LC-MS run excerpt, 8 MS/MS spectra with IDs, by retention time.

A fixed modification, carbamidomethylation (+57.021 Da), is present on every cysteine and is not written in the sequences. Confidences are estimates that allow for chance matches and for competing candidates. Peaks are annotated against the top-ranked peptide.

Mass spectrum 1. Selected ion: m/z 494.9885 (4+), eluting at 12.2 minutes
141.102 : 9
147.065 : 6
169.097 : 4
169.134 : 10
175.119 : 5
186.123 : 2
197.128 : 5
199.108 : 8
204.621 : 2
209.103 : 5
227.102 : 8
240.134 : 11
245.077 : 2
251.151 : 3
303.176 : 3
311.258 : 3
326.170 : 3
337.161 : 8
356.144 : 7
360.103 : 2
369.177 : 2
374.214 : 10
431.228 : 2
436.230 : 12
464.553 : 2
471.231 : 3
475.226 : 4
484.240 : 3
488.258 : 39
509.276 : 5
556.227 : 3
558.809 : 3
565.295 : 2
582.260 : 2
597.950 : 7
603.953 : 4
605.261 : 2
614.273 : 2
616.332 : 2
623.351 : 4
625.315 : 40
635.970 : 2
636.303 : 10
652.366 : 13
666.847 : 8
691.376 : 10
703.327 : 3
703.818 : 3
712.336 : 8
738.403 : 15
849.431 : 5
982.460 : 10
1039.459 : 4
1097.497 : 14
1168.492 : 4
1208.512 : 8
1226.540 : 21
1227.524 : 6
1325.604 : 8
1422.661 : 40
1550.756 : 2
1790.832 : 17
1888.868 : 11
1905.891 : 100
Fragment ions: y16 = 1905.891 | y5 = 625.315 | y12 = 1422.661 | y4 = 488.258 | y10 = 1226.540 | y15-H2O = 1790.832 | y6 = 738.403 | y9 = 1097.497 | internal-LHNA = 436.230 | y16-NH3 = 1888.868 | y3 = 374.214 | y8 = 982.460 | internal-PV-CO = 169.134 | a2 = 141.102 | internal-PE = 227.102 | y11 = 1325.604 | internal-PE-CO = 199.108 | internal-PEE = 356.144 | y1 = 175.119 | y7-H2O = 849.431 | internal-PV = 197.128 | b2 = 169.097 | internal-PVEDD = 556.227 | y4-NH3 = 471.231 | y2 = 303.176 | internal-PEEK = 484.240 | internal-LH = 251.151 | y12-NH3++ = 703.327 | internal-PVE = 326.170 | y13 = 1550.756 | y16+++ = 635.970 | internal-ED = 245.077 | y10-NH3++ = 605.261 | internal-EDD = 360.103
Peptide call: APEEKPVEDDELHNAQR, 0.99
Mods: none; Formula: C82H129N25O32; Monoisotopic mass: 1975.9235 Da; Residues the ladder does not order: D10-E11

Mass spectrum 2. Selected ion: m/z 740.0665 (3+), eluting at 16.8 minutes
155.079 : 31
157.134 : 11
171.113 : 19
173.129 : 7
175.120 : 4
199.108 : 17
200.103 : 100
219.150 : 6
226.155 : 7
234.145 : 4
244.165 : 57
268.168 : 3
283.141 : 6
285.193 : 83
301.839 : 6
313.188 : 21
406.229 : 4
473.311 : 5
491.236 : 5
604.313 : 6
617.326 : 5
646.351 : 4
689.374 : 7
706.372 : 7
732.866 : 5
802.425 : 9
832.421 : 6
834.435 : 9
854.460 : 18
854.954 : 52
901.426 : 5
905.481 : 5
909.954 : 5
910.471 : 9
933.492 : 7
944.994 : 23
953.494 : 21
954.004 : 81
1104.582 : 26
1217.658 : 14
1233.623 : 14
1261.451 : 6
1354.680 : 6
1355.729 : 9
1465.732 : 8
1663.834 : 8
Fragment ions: b3 = 200.103 | a4 = 285.193 | y2 = 244.165 | y10 = 1104.582 | y18-NH3++ = 944.994 | y18++ = 953.494 | b4 = 313.188 | y16++ = 854.460 | y11 = 1217.658 | y2-H2O = 226.155 | y6 = 689.374 | internal-PAN = 283.141 | internal-PANAH = 491.236 | y4 = 473.311
Peptide call: AGAIPTPANAHLGTEKSETKPK, 0.90
Mods: none; Formula: C96H160N28O32; Monoisotopic mass: 2217.1753 Da; Residues the ladder does not order: A1-A3, P5-T6, P7-H11, G13-K16, S17-E18, T19-K20, P21-K22

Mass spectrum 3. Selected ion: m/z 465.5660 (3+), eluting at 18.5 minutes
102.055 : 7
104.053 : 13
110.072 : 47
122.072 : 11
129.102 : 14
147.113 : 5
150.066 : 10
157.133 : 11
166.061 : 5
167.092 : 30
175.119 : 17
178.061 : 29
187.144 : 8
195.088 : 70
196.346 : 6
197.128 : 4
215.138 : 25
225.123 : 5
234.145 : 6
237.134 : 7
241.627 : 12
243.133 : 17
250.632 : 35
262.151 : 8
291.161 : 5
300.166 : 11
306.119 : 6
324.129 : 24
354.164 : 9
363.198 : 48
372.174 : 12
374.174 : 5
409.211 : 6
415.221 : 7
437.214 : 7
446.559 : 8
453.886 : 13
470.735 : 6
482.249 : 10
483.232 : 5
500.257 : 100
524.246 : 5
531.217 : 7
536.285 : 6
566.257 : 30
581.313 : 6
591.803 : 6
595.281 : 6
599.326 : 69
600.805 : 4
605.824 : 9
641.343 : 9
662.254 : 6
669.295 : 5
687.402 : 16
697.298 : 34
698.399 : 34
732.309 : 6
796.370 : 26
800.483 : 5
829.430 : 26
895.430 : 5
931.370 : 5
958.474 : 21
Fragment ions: y4 = 500.257 | b2 = 195.088 | y5 = 599.326 | y3 = 363.198 | immonium H = 110.072 | y4++ = 250.632 | y6 = 698.399 | b6 = 697.298 | a2 = 167.092 | b5 = 566.257 | y7 = 829.430 | b7 = 796.370 | internal-EL-CO = 215.138 | b3 = 324.129 | y8 = 958.474 | internal-EL = 243.133 | y1 = 175.119 | immonium M = 104.053 | y4-H2O++ = 241.627 | internal-ELE = 372.174 | y5++ = 300.166 | y4-H2O = 482.249 | internal-ELE-H2O = 354.164 | y11+++ = 446.559 | y2 = 262.151 | y7++ = 415.221 | b4 = 437.214 | immonium E = 102.055 | internal-VH = 237.134 | y8-H2O++ = 470.735 | y5-H2O = 581.313 | y10-H2O++ = 591.803 | y9++ = 536.285 | b3-H2O = 306.119 | y4-NH3 = 483.232 | internal-EL-H2O = 225.123 | internal-LEM = 374.174 | y5-H2O++ = 291.161 | b8 = 895.430 | y10++ = 600.805
Peptide call: GHELEMVVHTSR, 0.99
Mods: none; Formula: C58H95N19O19S; Monoisotopic mass: 1393.6772 Da; Residues the ladder does not order: none

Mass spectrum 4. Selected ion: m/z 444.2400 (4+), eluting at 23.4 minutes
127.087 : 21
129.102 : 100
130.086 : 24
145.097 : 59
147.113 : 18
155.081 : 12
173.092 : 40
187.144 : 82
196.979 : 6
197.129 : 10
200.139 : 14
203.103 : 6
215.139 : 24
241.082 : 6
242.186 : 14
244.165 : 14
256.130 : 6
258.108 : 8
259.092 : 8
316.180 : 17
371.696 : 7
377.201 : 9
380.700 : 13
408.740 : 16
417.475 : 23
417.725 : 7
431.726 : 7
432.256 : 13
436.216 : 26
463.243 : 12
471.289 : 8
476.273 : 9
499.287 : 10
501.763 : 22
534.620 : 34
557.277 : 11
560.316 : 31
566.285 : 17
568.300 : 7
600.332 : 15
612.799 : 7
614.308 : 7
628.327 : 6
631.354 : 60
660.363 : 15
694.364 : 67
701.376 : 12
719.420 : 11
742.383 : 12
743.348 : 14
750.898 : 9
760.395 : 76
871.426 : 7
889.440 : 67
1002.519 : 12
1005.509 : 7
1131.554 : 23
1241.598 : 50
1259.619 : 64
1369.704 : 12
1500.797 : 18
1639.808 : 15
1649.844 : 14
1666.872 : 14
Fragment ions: y1-H2O = 129.102 | internal-TL-CO = 187.144 | y6 = 760.395 | y11++ = 694.364 | y7 = 889.440 | y10 = 1259.619 | y5 = 631.354 | a2 = 145.097 | y10-H2O = 1241.598 | b2 = 173.092 | y13+++ = 534.620 | y4 = 560.316 | y7-H2O++ = 436.216 | y1-NH3 = 130.086 | internal-TL = 215.139 | y9 = 1131.554 | y8++ = 501.763 | y1 = 147.113 | y12 = 1500.797 | y9++ = 566.285 | y5++ = 316.180 | internal-LK = 242.186 | y3 = 432.256 | y6++ = 380.700 | y6-H2O = 742.383 | y8 = 1002.519 | y11+++ = 463.243 | y11-H2O = 1369.704 | b2-H2O = 155.081 | y9-H2O++ = 557.277 | internal-TL-H2O = 197.129 | internal-LKQE = 499.287 | y12++ = 750.898 | internal-QE = 258.108 | internal-EE = 259.092 | internal-TLKQ = 471.289 | y6-H2O++ = 371.696 | y14+++ = 568.300 | y7-H2O = 871.426 | internal-TT = 203.103 | b3-H2O = 256.130 | internal-EE-H2O = 241.082
Peptide call: ATTLKQELEEAQREK, 0.99
Mods: none; Formula: C74H128N22O28; Monoisotopic mass: 1772.9268 Da; Residues the ladder does not order: R13-E14

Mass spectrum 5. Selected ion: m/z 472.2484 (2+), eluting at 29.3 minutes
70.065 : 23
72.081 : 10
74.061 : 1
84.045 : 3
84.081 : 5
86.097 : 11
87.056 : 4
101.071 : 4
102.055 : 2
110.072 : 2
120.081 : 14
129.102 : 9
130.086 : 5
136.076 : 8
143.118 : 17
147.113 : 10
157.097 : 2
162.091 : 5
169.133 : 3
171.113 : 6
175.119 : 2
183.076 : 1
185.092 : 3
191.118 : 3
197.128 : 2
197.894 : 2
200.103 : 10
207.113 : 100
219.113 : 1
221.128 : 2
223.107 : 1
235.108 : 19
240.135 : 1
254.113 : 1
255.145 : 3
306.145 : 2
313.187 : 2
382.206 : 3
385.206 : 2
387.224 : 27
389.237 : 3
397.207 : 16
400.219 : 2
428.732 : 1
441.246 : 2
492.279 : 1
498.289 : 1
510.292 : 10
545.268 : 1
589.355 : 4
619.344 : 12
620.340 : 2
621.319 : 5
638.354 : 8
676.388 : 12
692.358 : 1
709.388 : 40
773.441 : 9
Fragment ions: a2 = 207.113 | y6 = 709.388 | b2 = 235.108 | y3 = 397.207 | immonium F = 120.081 | immonium L/I = 86.097 | y4 = 510.292 | y1 = 147.113 | internal-AQ = 200.103 | y1-H2O = 129.102 | y5 = 638.354 | immonium Y = 136.076 | y1-NH3 = 130.086 | immonium K-NH3 = 84.081 | y5-NH3 = 621.319 | immonium Q = 101.071 | immonium Q-NH3 = 84.045 | internal-FA-CO = 191.118 | internal-AQI = 313.187 | internal-AQIS = 400.219 | y5-H2O = 620.340 | b3 = 306.145 | y7++ = 428.732 | y6-NH3 = 692.358 | internal-FA = 219.113 | y4-H2O = 492.279
Peptide call: SFAQISYK, 0.99
Mods: none; Formula: C44H66N10O13; Monoisotopic mass: 942.4811 Da; Residues the ladder does not order: S6-Y7
Likely interfering peptide: AVPSSILEK/2 at m/z 472.28, with b2 = 171.113 | y3 = 389.237 | y5 = 589.355 | y6 = 676.388 | y7 = 773.441

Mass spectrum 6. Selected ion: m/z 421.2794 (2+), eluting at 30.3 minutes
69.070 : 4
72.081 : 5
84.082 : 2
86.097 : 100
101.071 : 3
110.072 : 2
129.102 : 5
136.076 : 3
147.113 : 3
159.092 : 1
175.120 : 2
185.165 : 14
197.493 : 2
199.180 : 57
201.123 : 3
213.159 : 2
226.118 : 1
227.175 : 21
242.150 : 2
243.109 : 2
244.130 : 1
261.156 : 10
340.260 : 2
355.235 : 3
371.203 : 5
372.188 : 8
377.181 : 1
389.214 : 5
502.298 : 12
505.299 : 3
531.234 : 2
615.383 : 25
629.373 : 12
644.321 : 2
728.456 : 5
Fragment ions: immonium L/I = 86.097 | a2 = 199.180 | y5 = 615.383 | b2 = 227.175 | y4 = 502.298 | y2 = 261.156 | y3-NH3 = 372.188 | y3-H2O = 371.203 | y3 = 389.214 | y1-H2O = 129.102 | immonium Q = 101.071 | internal-ILQ = 355.235 | y1 = 147.113 | immonium K-NH3 = 84.082 | internal-LQ = 242.150 | b3 = 340.260 | internal-QN = 243.109 | y2-NH3 = 244.130
Peptide call: IIILQNK, 0.99
Mods: none; Formula: C39H72N10O10; Monoisotopic mass: 840.5433 Da; Residues the ladder does not order: none

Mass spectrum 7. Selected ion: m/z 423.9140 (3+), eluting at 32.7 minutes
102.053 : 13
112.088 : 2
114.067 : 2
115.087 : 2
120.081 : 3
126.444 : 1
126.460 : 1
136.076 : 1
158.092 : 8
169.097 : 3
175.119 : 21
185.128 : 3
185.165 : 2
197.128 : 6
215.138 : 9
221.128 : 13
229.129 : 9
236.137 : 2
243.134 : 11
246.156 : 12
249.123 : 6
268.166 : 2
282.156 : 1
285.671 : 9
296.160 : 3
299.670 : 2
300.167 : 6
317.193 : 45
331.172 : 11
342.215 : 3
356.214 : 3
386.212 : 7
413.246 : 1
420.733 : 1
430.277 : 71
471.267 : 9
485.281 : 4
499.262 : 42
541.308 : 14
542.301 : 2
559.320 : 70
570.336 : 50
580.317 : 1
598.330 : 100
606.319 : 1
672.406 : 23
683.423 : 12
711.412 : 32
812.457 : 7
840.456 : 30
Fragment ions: b6 = 598.330 | y4 = 430.277 | y5 = 559.320 | a6 = 570.336 | y3 = 317.193 | b5 = 499.262 | b7 = 711.412 | b8 = 840.456 | y6 = 672.406 | y1 = 175.119 | y5-H2O = 541.308 | a7 = 683.423 | y2 = 246.156 | b3 = 331.172 | internal-LE = 243.134 | internal-LE-CO = 215.138 | y2-NH3 = 229.129 | a5 = 471.267 | y1-NH3 = 158.092 | a8 = 812.457 | y3-NH3 = 300.167 | b7++ = 356.214 | internal-PA = 169.097 | internal-LA = 185.128 | b6++ = 299.670 | internal-PAV = 268.166 | immonium R-NH3 = 112.088 | b8++ = 420.733 | b6-H2O = 580.317
Peptide call: SSRPAVLELAAR, 0.99
Mods: none; Formula: C54H96N18O17; Monoisotopic mass: 1268.7201 Da; Residues the ladder does not order: S1-R3, P4-A5

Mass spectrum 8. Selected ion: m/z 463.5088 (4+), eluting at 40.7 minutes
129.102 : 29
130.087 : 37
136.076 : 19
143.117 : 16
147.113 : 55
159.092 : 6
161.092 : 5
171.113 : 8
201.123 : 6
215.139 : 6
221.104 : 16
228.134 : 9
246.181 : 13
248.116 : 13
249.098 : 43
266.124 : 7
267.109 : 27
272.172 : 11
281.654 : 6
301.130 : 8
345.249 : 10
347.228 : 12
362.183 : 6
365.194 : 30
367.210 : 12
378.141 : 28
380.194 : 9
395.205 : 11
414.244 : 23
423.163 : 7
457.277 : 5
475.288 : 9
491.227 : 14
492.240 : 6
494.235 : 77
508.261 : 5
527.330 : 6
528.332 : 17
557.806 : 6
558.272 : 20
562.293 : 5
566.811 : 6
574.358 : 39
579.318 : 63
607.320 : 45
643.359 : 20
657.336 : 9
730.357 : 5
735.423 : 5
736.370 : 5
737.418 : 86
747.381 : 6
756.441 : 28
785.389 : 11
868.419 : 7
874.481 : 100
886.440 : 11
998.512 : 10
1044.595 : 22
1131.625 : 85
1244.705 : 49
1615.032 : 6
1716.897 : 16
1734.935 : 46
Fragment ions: y7 = 874.481 | y6 = 737.418 | y10 = 1131.625 | b4 = 494.235 | y1 = 147.113 | y11 = 1244.705 | y15-NH3 = 1734.935 | b5 = 607.320 | internal-HE-H2O = 249.098 | y5 = 574.358 | y1-NH3 = 130.087 | b3 = 365.194 | y1-H2O = 129.102 | internal-HE = 267.109 | y9 = 1044.595 | immonium Y = 136.076 | internal-GL-CO = 143.117 | y2 = 246.181 | y3 = 347.228 | internal-SGLH = 395.205 | b2 = 228.134 | internal-HEI = 380.194 | y4 = 475.288 | internal-HY = 301.130 | internal-GL = 171.113 | internal-QH = 266.124 | internal-HEI-H2O = 362.183 | internal-LS = 201.123 | b10++ = 557.806 | y4-H2O = 457.277
Peptide call: VQHEILSGLHYVQTVK, 0.99
Mods: none; Formula: C84H135N23O24; Monoisotopic mass: 1850.0050 Da; Residues the ladder does not order: V1-Q2, G8-L9

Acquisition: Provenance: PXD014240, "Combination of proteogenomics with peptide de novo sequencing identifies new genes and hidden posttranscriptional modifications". This sample is of Sordaria macrospora origin. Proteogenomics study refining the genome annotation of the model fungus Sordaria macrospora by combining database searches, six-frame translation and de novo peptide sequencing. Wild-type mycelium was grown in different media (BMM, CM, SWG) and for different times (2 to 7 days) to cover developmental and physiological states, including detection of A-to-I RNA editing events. Experimental condition: strain: R19027 (wild type); genotype: wild type; genome: PRJNA391581; material: mycelium; time: 7 days; medium: BMM liquid medium; method: trypsin digestion, pH 8. Enzyme used for proteolysis: trypsin.